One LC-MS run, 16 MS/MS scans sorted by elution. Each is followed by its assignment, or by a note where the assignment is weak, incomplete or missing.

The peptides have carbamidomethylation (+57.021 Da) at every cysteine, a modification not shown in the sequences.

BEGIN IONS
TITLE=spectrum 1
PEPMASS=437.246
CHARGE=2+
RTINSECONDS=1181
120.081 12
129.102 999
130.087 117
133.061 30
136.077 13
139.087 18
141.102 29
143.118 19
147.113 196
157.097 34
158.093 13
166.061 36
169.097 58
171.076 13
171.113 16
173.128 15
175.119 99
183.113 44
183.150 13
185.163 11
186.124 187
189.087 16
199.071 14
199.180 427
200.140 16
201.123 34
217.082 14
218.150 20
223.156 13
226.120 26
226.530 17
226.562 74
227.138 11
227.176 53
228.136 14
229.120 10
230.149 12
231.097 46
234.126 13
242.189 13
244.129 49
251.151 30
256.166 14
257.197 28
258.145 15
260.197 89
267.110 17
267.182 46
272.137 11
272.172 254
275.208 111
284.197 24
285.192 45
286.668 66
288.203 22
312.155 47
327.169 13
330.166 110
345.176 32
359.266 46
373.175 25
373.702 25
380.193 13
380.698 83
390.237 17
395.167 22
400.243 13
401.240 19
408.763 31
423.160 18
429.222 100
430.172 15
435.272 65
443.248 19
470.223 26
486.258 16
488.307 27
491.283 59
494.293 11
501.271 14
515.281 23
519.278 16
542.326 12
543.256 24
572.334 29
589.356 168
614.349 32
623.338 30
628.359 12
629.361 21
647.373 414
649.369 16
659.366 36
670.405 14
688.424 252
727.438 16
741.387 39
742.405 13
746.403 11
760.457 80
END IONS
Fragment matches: y1 +K 147.113, y2 +A 218.150, y4 +YL 494.293, y5 +E 623.338, y6^2 +H 380.698, b2 +IH 251.151, b3 +E 380.193, b4 +Y 543.256, y1-18 129.102, y1-17 130.087, y2-18 200.140, y2-17 201.123, a2 223.156, imm. Y 136.077
Interpretation: IHEYLAK
Confidence: 0.85
Modified residues: none
Chemical formula: C41H64N10O11
Measured neutral mass: 872.477 Da
Probably mixed in: GKVTEVLK [z=2] - b2 186.124, y2 260.197, b3 285.192, y3 359.266, y4 488.307, b5 515.281, y5 589.356, b6 614.349, y6 688.424, b7 727.438

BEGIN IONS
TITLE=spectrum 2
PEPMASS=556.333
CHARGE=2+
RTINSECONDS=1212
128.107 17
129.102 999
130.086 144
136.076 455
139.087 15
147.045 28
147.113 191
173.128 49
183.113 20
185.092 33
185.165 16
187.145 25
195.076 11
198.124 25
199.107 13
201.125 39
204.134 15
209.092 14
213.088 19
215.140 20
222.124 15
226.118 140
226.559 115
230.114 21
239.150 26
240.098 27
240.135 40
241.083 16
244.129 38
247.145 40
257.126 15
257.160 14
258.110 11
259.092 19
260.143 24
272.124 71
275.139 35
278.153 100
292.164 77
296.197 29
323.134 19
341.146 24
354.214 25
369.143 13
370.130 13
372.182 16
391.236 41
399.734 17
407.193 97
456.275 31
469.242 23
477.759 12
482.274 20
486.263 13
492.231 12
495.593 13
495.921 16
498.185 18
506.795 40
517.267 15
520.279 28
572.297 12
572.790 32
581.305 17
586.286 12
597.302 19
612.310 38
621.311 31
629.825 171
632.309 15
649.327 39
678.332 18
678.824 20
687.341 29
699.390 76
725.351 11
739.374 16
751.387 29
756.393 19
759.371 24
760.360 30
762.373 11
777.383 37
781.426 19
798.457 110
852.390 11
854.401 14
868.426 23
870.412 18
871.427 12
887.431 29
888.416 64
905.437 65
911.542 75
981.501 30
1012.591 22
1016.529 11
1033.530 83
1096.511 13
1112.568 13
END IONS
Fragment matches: y1 +K 147.113, y2 +G 204.134, y5 +PNA 486.263, y7 +GR 699.390, y8 +V 798.457, y8^2 399.734, y9 +I 911.542, y9^2 456.275, y10 +T 1012.591, y10^2 506.795, b2 +VT 201.125, y1-18 129.102, y1-17 130.086, y3-18 257.160, y5-17 469.242, y8-17 781.426, b2-18 183.113, b3-18 296.197, a2 173.128
Interpretation: VTIVGRPNAGK
Confidence: 0.95
Modified residues: none
Chemical formula: C48H86N16O14
Measured neutral mass: 1110.651 Da
Probably mixed in: YKDPQKQQEELMK [z=3] - y2 278.153, b2 292.164, y3 391.236, b3 407.193, y4 520.279, y6 777.383, y7 905.437, y8 1033.530

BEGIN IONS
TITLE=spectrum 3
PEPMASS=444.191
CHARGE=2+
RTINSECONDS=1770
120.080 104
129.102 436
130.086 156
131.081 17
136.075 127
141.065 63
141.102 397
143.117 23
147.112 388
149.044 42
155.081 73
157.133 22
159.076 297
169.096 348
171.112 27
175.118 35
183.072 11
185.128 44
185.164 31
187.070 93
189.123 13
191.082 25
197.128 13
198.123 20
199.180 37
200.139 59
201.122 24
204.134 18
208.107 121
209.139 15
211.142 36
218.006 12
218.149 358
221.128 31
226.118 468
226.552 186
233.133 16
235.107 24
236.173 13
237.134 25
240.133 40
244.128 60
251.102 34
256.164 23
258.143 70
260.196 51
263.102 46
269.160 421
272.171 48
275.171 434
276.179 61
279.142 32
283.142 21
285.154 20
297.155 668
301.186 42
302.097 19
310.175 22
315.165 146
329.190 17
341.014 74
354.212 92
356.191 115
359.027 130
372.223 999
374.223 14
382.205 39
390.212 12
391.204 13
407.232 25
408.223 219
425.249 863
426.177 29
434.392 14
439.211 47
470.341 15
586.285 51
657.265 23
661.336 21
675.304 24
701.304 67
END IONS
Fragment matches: no ion series assigned
Interpretation: unknown
Measured neutral mass: 886.367 Da

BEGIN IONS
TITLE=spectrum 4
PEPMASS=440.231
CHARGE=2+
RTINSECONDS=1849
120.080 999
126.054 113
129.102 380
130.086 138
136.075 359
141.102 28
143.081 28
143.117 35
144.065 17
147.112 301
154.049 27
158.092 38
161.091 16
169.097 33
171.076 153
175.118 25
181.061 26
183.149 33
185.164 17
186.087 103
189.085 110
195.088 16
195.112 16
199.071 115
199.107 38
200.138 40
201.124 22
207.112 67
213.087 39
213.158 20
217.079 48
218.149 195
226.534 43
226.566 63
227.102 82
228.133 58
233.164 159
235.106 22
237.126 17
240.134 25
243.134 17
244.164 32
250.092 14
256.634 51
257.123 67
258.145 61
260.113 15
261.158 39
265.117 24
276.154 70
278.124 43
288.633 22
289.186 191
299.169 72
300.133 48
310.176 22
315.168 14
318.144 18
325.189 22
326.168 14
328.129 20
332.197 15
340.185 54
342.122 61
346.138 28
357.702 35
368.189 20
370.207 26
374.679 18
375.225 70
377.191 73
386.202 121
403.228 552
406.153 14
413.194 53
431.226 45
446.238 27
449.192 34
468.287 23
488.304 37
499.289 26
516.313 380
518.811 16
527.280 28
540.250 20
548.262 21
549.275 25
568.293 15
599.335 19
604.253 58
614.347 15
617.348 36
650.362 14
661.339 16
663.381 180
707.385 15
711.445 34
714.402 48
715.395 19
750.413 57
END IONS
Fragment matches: y1 +K 147.112, y2 +A 218.149, y3 +A 289.186, y4 +N 403.228, y5 +I 516.313, y6 +F 663.381, y6^2 332.197, y7 +S 750.413, b2 +ES 217.079, y1-18 129.102, y1-17 130.086, y2-18 200.138, y2-17 201.124, y4-17 386.202, y5-17 499.289, b2-18 199.071, b3-18 346.138, a2 189.085, parent-18^2 431.226, int(AA) 143.081, int(NA-28) 158.092, int(NA) 186.087, int(SF-28) 207.112, int(IN) 228.133, int(FI-28) 233.164, int(SF) 235.106, int(NAA) 257.123, int(FI) 261.158, int(INA) 299.169, int(INAA) 370.207, int(FINA) 446.238, imm. F 120.080
Interpretation: ESFINAAK
Confidence: 0.99
Modified residues: none
Chemical formula: C39H62N10O13
Measured neutral mass: 878.447 Da

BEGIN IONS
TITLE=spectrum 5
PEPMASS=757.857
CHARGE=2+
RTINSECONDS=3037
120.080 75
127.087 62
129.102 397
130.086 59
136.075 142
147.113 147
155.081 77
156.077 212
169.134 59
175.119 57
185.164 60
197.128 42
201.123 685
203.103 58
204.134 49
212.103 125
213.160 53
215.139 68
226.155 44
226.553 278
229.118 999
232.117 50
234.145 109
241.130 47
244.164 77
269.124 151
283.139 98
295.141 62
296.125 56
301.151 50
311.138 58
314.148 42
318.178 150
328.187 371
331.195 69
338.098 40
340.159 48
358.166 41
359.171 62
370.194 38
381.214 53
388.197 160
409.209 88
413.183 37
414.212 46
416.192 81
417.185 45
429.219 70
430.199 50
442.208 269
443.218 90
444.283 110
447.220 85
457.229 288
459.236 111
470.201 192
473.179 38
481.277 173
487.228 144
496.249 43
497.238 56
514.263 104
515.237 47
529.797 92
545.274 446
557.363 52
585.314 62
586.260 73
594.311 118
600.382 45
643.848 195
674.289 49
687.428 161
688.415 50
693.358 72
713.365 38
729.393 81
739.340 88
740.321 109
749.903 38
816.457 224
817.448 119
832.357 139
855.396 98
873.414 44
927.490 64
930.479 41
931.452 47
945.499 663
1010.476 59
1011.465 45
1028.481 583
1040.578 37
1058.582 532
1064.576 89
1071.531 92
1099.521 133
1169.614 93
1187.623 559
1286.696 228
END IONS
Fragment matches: no ion series assigned
Interpretation: not identified
Measured neutral mass: 1513.699 Da

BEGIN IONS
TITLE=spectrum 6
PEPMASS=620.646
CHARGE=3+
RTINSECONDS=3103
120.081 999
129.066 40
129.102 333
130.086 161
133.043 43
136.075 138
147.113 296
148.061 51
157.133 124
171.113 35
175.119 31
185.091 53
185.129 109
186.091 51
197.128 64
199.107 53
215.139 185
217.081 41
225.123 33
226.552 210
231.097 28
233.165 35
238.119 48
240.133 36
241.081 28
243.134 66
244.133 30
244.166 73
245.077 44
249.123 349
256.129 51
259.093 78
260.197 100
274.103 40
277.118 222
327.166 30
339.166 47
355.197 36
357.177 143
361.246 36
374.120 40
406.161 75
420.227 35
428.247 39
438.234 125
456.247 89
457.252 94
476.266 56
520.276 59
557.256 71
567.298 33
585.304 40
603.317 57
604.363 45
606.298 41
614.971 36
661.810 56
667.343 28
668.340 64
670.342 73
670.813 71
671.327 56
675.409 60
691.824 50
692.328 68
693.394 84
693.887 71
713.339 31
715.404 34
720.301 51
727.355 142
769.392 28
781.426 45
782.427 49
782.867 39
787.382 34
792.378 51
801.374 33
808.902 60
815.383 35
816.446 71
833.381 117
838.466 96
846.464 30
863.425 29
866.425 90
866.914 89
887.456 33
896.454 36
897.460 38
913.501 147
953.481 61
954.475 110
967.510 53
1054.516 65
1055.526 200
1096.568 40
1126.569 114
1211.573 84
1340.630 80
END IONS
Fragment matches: y1 +K 147.113, y2 +I 260.197, y11^2 670.342, y13^2 +YN 808.902, y14^2 +D 866.425, b2 +KD 244.133, b11^2 691.824, y1-18 129.102, y1-17 130.086, parent-17^3 614.971, imm. F 120.081, imm. Y 136.075, b11^2 iso1 692.328
Interpretation: KDYNEAVREYNAFIK
Confidence: 0.55
Measured neutral mass: 1858.916 Da

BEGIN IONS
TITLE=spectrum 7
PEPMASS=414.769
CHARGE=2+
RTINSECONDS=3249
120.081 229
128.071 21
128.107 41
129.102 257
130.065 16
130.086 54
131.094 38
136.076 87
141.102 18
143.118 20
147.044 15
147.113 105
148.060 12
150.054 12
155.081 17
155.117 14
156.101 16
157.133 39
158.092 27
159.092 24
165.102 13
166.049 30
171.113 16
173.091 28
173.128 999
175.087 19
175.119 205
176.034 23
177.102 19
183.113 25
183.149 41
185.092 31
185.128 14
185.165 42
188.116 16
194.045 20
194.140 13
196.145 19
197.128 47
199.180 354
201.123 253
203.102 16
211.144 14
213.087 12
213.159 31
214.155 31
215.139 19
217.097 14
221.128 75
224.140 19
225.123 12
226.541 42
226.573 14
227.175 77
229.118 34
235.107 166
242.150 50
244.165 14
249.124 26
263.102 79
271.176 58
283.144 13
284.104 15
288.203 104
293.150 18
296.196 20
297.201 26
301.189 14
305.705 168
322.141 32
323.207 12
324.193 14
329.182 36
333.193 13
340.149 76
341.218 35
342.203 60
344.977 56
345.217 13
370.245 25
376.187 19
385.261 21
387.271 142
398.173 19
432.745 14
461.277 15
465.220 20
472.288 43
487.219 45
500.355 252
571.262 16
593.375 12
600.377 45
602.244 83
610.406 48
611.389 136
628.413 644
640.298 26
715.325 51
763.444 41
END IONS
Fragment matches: y1 +R 175.119, y2 +L 288.203, y3 +V 387.271, y4 +L 500.355, y5 +Q 628.413, b2 +SI 201.123, b3 +Q 329.182, y1-17 158.092, y2-17 271.176, y3-17 370.245, y5-17 611.389, b2-18 183.113, a2 173.128, a3 301.189, int(LV-28) 185.165, int(LV) 213.159, int(IQ-28) 214.155, int(IQ) 242.150, int(QLV) 341.218
Interpretation: SIQLVLR
Confidence: 0.80
Measured neutral mass: 827.523 Da

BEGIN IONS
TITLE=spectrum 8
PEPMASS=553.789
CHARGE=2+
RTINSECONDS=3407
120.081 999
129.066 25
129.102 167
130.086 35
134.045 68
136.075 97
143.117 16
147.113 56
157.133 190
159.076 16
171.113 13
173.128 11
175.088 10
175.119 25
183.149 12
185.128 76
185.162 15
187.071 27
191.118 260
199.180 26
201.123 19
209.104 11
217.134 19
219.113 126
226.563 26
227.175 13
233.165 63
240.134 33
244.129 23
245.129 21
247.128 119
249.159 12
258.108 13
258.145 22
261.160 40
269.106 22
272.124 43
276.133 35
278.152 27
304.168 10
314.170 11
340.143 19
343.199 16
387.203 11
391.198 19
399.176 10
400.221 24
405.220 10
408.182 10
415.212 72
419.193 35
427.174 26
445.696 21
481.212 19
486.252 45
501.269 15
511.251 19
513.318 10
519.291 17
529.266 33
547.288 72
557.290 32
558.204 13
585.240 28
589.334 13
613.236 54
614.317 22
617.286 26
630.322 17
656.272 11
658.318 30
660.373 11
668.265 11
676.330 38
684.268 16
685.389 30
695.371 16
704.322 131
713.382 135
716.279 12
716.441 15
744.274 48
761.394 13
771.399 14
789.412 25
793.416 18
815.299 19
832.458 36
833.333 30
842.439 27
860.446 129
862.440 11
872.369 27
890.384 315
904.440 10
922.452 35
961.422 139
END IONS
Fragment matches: no ion series assigned
Interpretation: no reliable match
Measured neutral mass: 1105.563 Da

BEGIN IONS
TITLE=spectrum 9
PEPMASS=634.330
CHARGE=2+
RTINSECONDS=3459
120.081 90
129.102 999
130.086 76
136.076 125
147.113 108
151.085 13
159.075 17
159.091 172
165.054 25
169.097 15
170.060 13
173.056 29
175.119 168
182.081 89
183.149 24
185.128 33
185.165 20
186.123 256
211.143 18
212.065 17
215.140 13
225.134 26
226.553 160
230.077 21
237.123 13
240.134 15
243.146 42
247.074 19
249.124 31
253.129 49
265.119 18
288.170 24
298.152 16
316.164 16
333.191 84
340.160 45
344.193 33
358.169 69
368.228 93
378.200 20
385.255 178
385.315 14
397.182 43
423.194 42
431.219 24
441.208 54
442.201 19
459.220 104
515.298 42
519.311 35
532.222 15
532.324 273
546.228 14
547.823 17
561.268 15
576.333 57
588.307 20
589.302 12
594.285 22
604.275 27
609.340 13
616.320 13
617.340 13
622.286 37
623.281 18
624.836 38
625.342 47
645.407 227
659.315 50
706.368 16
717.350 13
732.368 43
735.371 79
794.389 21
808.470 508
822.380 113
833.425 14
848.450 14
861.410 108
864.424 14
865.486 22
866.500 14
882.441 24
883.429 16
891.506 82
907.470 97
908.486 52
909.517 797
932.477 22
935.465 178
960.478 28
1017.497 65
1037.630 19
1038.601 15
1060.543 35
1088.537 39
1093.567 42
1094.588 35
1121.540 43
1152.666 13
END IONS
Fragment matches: y1 +K 147.113, y2 +W 333.191, y4 +YL 609.340, b4 546.228, b5 +L 659.315, b6 +Y 822.380, b7 +L 935.465, b8 +W 1121.540, b8^2 561.268, y1-18 129.102, y1-17 130.086, y2-17 316.164, a6 794.389, a7 907.470, imm. Y 136.076, imm. W 159.091
Interpretation: MREELYLWK
Confidence: 0.70
Measured neutral mass: 1266.645 Da
Probably mixed in: DGGKTYIFPIR [z=2] - b2 173.056, y1 175.119, b3 230.077, b4 358.169, y3 385.255, b5 459.220, y4 532.324, b6 622.286, y5 645.407, y6 808.470, y7 909.517

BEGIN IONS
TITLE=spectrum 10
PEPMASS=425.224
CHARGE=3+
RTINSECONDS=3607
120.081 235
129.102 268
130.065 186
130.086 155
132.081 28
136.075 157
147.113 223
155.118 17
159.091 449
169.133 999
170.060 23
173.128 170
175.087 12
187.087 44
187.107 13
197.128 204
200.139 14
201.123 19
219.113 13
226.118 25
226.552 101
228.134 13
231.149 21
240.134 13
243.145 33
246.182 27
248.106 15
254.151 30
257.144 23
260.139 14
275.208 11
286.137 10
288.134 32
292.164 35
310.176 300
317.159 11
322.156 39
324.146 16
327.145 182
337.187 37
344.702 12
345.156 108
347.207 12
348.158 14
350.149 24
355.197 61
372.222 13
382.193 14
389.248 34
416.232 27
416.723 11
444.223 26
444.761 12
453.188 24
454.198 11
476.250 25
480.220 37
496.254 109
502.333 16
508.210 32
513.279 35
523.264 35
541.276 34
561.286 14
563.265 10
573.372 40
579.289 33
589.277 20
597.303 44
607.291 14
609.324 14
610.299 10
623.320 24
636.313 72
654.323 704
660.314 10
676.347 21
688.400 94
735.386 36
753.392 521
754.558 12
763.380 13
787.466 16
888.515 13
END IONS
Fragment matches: no ion series assigned
Interpretation: not identified
Measured neutral mass: 1272.650 Da

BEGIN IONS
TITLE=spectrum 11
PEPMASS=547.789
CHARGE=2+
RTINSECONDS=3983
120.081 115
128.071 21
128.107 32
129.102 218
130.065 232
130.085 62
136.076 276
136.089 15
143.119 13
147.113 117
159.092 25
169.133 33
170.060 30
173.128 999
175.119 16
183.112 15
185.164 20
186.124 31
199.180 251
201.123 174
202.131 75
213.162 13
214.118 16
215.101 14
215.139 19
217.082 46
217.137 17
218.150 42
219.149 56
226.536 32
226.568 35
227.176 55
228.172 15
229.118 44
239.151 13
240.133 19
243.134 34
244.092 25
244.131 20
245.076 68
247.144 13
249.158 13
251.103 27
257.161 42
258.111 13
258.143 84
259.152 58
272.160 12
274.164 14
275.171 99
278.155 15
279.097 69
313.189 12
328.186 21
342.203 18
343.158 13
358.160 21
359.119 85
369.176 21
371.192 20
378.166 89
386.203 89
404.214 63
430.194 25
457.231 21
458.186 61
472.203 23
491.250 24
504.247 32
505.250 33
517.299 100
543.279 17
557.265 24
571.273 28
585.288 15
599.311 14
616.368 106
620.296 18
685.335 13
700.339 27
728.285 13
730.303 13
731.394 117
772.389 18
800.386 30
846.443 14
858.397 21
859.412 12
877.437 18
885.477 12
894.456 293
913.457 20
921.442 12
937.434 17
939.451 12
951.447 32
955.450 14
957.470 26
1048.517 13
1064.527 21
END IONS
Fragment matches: no ion series assigned
Interpretation: no reliable match
Measured neutral mass: 1093.563 Da

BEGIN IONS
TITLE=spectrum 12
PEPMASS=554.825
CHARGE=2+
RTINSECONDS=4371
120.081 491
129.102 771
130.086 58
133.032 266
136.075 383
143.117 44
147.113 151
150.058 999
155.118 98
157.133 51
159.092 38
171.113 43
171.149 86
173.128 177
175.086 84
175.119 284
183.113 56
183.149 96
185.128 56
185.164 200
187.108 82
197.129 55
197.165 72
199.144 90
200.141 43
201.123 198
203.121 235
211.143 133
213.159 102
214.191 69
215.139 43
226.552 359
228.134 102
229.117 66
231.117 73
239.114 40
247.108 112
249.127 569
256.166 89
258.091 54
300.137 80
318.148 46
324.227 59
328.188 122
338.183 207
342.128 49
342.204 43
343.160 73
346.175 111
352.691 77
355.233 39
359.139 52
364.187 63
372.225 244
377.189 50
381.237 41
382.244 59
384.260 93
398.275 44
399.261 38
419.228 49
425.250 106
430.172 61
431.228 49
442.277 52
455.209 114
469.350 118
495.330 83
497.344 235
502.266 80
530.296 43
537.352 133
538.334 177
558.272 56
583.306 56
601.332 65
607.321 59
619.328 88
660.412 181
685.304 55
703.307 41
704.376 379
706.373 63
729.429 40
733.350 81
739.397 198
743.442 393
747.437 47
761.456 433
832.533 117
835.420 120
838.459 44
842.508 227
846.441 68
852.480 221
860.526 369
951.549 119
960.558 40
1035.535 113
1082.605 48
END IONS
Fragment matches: no ion series assigned
Interpretation: not identified
Measured neutral mass: 1107.635 Da

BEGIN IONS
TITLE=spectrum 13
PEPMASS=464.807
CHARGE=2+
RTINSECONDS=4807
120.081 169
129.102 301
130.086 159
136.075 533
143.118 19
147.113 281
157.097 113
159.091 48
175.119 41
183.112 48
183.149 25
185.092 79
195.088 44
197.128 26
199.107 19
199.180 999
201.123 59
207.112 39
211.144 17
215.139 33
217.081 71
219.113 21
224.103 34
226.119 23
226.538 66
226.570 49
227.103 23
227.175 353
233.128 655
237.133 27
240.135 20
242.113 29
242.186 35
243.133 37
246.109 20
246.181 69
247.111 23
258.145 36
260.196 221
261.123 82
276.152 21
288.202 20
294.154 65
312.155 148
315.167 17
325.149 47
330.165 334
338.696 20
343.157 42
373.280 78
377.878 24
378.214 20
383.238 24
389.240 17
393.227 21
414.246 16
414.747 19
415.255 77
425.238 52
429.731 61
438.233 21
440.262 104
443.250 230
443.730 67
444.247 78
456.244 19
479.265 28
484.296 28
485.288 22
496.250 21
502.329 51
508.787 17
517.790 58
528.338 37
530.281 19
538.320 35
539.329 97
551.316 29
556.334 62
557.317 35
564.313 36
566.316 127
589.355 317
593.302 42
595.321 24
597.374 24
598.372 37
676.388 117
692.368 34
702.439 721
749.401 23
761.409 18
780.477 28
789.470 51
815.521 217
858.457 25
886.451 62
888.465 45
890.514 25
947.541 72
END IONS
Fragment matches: y1 +K 147.113, y2 +L 260.196, y3 +I 373.280, y5 +SE 589.355, y6 +I 702.439, y7 +L 815.521, b2 +LL 227.175, b5 +ISE 556.334, y1-18 129.102, y1-17 130.086, y2-18 242.186, b5-18 538.320, a2 199.180, a5 528.338, int(ISE-18) 312.155, int(ISE) 330.165, int(LISE) 443.250
Interpretation: LLISEILK
Confidence: 0.98
Modified residues: none
Chemical formula: C44H81N9O12
Measured neutral mass: 927.599 Da

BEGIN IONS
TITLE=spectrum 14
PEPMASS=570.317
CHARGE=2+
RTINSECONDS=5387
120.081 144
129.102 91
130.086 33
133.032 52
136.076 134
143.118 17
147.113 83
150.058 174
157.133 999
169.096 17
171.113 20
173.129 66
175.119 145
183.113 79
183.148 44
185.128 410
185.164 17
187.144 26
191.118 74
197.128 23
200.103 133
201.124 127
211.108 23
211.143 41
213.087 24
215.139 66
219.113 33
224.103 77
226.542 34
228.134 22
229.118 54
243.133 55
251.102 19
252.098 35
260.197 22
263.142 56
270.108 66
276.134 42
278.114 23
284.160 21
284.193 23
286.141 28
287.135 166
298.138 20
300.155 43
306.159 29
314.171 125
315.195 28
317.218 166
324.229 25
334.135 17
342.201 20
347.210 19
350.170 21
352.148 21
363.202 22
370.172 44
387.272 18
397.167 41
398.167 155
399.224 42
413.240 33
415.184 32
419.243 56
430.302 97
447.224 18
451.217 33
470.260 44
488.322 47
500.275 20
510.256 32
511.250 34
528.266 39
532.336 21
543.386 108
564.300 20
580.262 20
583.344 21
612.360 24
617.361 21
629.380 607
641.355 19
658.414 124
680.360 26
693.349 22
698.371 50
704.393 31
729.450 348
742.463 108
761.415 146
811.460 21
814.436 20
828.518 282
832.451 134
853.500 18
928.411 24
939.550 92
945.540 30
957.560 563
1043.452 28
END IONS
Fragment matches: no ion series assigned
Interpretation: unknown
Measured neutral mass: 1138.619 Da

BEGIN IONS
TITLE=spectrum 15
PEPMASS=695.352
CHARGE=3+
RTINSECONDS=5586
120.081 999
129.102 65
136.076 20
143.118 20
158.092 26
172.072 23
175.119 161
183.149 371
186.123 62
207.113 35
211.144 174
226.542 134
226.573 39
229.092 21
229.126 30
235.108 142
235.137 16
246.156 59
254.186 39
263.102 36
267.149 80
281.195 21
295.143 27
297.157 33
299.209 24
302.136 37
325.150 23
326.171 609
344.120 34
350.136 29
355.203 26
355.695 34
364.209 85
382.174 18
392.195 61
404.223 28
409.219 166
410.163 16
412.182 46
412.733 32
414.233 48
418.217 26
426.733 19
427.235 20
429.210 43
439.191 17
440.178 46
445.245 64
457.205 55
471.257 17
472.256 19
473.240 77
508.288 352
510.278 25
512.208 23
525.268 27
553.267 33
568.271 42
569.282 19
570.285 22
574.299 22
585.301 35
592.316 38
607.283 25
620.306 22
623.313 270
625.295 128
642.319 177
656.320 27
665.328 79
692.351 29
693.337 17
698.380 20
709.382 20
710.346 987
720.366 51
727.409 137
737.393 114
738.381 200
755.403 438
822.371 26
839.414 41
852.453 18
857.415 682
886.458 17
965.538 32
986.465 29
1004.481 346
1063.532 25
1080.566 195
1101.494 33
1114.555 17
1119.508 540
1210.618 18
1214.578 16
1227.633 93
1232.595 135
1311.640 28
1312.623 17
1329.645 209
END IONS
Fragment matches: no ion series assigned
Interpretation: no peptide assigned
Measured neutral mass: 2083.034 Da

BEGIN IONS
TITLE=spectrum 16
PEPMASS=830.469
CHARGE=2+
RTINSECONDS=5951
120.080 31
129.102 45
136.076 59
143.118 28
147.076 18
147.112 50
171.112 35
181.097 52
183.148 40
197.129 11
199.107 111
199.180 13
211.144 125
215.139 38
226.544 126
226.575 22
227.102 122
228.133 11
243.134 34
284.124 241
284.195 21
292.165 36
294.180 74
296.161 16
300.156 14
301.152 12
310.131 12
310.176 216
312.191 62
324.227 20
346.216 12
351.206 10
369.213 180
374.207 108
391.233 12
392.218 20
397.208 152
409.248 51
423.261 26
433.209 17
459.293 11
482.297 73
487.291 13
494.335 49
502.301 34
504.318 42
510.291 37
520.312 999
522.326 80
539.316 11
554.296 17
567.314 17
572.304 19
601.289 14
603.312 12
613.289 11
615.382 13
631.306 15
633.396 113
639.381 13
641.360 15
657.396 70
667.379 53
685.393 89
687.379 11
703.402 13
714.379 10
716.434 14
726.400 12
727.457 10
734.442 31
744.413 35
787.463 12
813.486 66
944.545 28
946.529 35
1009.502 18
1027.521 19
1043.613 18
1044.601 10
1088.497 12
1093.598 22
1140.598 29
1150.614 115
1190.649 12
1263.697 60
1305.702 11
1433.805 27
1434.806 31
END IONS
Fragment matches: y1 +K 147.112, y8 944.545, y9 +V 1043.613, b2 +EL 243.134, y1-18 129.102, y7-17 813.486, a2 215.139, imm. F 120.080
Interpretation: ELLNFVNQTLDILK
Confidence: 0.40
Measured neutral mass: 1658.923 Da

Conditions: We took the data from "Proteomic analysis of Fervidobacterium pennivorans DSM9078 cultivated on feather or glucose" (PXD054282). This sample is of Fervidobacterium pennivorans DSM 9078 origin. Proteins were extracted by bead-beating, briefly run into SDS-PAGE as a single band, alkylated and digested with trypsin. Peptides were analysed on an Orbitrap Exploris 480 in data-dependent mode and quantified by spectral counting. Conditions of this sample: strain: DSM 9078; genome: CP003260. Protein cleavage by trypsin. Measurements were performed with Orbitrap Exploris 480 as the instrument.